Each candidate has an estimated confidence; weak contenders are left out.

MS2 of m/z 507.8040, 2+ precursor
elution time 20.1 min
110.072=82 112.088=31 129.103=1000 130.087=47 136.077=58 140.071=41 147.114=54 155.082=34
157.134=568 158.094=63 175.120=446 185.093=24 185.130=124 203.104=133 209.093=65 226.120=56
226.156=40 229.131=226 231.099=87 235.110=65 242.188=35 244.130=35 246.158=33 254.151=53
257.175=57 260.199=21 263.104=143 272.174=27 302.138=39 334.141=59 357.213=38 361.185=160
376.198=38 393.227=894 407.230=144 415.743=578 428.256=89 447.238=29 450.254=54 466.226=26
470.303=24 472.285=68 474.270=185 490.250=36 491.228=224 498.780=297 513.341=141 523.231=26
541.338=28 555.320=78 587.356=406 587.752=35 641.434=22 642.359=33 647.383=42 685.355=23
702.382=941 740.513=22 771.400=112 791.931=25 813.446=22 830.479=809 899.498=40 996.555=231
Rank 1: AIKDLLGER, firm
Elemental formula: C44H79N13O14
Monoisotopic mass: 1013.5869 Da
Precursor error: +6.4 ppm
Matched intensity: 51%
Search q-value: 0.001
From protein: Chaperone protein HtpG (htpG, A0A4P6HHB8)
Position in protein: 519-527
Observed mass: 1013.593 Da
Residues the ladder does not order: G7-E8
Fragment ions: 112.088 immonium R-NH3 | 157.134 a(2) | 158.094 y(1)-NH3 | 175.120 y(1) | 185.130 b(2) | 242.188 internal-IK | 244.130 internal-KD | 357.213 internal-IKD | 361.185 y(3) | 407.230 y(7)-NH3++ | 415.743 y(7)++ | 428.256 b(4) | 470.303 internal-IKDL | 472.285 y(8)++ | 474.270 y(4) | 513.341 a(5) | 541.338 b(5) | 587.356 y(5) | 685.355 y(6)-NH3 | 702.382 y(6) | 813.446 y(7)-NH3 | 830.479 y(7)
Likely interfering peptide: TEALLPKEEQIPR/3 at m/z 508.62, with 231.099 b(2) | 272.174 y(2) | 302.138 b(3) | 642.359 y(5) | 771.400 y(6) | 899.498 y(7) | 996.555 y(8)

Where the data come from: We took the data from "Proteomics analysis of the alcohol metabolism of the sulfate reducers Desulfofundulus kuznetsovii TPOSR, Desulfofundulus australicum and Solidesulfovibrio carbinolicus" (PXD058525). Recorded for this sample: material: cells; genotype: wild type; treatment: electron donor: ethanol; dose: 20 mM; medium: sulfate basal medium with cobalt and vitamin B12; time: mid-exponential phase. The proteins had been digested by trypsin. Instrument: Orbitrap Exploris 480, HCD.